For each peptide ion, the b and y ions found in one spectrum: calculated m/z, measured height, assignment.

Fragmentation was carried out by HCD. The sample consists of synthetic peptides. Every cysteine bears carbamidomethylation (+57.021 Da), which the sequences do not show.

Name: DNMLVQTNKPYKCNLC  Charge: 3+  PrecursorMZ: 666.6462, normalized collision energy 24
179.048	72	y1
230.077	60	b2
292.133	8	y2
361.118	34	b3
429.186	10	y6^2
474.202	16	b4
477.712	4	y7^2
573.270	7	b5
598.781	6	y9^2
649.305	20	y10^2
652.819	3	b11^2
694.301	4	y5
713.334	43	y11^2
762.869	100	y12^2
819.411	63	y13^2
853.903	6	b14^2
884.931	39	y14^2
910.445	10	b15^2
954.417	12	y7

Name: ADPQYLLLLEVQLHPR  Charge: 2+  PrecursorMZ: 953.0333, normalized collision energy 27
272.172	59	y2
409.231	46	y3
522.315	21	y4
575.246	50	b5
650.373	23	y5
688.330	54	b6
749.442	38	y6
801.414	48	b7
860.001	100	y14^2
878.484	63	y7
914.498	59	b8
991.568	85	y8
1104.652	79	y9
1217.736	57	y10
1330.821	41	y11

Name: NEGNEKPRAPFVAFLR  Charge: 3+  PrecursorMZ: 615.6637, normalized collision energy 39
175.119	51	y1
244.093	23	b2
288.203	6	y2
301.114	9	b3
425.253	1	y7^2
435.271	12	y3
506.309	33	y4
538.822	4	y9^2
587.348	100	y10^2
605.377	21	y5
651.396	42	y11^2
705.860	1	b13^2
715.917	19	y12^2
752.445	11	y6
772.938	16	y13^2
801.449	74	y14^2
835.936	2	b15^2
849.498	25	y7
865.970	19	y15^2
920.535	17	y8
1173.689	1	y10

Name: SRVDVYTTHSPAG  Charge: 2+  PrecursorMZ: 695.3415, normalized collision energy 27
147.076	2	y2
244.129	85	y3
331.161	33	y4
458.236	11	b4
468.220	10	y5
530.265	29	b9^2
557.304	5	b5
569.268	4	y6
573.775	100	y11^2
573.781	100	b10^2
622.307	11	b11^2
657.826	27	b12^2
720.367	5	b6
821.415	7	b7
922.463	23	b8
932.447	5	y9
1059.522	31	b9
1146.543	65	y11
1146.554	65	b10

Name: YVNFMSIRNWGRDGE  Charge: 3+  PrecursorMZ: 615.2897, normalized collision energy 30
148.060	7	y1
205.082	1	y2
263.139	12	b2
377.182	4	b3
495.231	1	y8^2
524.250	1	b4
533.231	2	y5
551.773	1	y9^2
595.289	9	y10^2
660.809	17	y11^2
719.311	1	y6
734.344	18	y12^2
791.365	100	y13^2
833.354	1	y7
840.899	14	y14^2

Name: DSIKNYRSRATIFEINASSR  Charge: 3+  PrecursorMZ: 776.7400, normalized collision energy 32
175.119	39	y1
203.066	6	b2
262.151	3	y2
349.183	7	y3
534.263	22	y5
558.288	6	b5
560.797	19	b9^2
596.315	5	b10^2
646.839	7	b11^2
647.347	38	y6
682.868	9	y12^2
703.381	8	b12^2
726.384	19	y13^2
776.390	100	y7
804.434	4	y14^2
841.436	39	b14^2
877.453	23	b7
897.979	14	b15^2
923.458	27	y8
942.987	7	y16^2
955.000	17	b16^2
990.518	14	b17^2
1007.035	4	y17^2
1034.035	11	b18^2
1036.542	6	y9
1077.551	9	b19^2
1137.590	4	y10
1208.627	11	y11

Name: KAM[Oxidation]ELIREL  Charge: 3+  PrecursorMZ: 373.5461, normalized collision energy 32
132.102	13	y1
174.091	6	b3^2
200.139	5	b2
265.668	2	y4^2
347.175	15	b3
417.246	70	y3
429.747	3	b7^2
476.217	26	b4
530.330	100	y4
643.414	10	y5

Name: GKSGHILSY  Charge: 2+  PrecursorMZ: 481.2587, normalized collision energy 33
182.081	88	y1
186.124	25	b2
234.122	11	b5^2
269.113	100	y2
273.156	3	b3
290.664	16	b6^2
330.177	2	b4
347.206	11	b7^2
382.197	4	y3
390.722	10	b8^2
452.748	1	y8^2
467.236	85	b5
580.320	68	b6
632.340	4	y5
689.362	1	y6
693.404	37	b7
776.394	13	y7
780.436	14	b8

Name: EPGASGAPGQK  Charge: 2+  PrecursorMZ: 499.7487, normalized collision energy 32
147.113	7	y1
227.103	2	b2
275.171	5	y2
284.124	1	b3
322.672	5	y7^2
332.193	6	y3
355.161	1	b4
429.246	100	y4
435.227	18	y10^2
499.215	2	b6
500.283	12	y5
557.304	62	y6
644.336	92	y7
715.373	6	y8
772.395	35	y9

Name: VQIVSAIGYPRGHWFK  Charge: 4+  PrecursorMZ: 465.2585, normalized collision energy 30
147.113	22	y1
228.134	42	b2
294.181	21	y2
341.218	19	b3
440.287	3	b4
464.251	26	y7^2
480.261	7	y3
545.783	8	y8^2
574.293	100	y9^2
598.356	8	b6
630.835	30	y10^2
666.354	11	y11^2
709.870	46	y12^2
759.404	11	y13^2
927.495	14	y7
1147.580	5	y9

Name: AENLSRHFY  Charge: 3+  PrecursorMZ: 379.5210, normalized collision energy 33
182.081	35	y1
201.087	26	b2
315.130	3	b3
329.150	34	y2
411.716	12	y6^2
466.208	16	y3
468.738	7	y7^2
533.259	4	y8^2
622.310	14	y4
671.347	8	b6
709.342	100	y5
808.406	2	b7
822.426	30	y6
936.469	5	y7

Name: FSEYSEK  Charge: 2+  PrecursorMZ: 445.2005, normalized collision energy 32
147.113	54	y1
235.108	16	b2
276.155	13	y2
363.187	27	y3
526.251	71	y4
655.293	41	y5
742.325	100	y6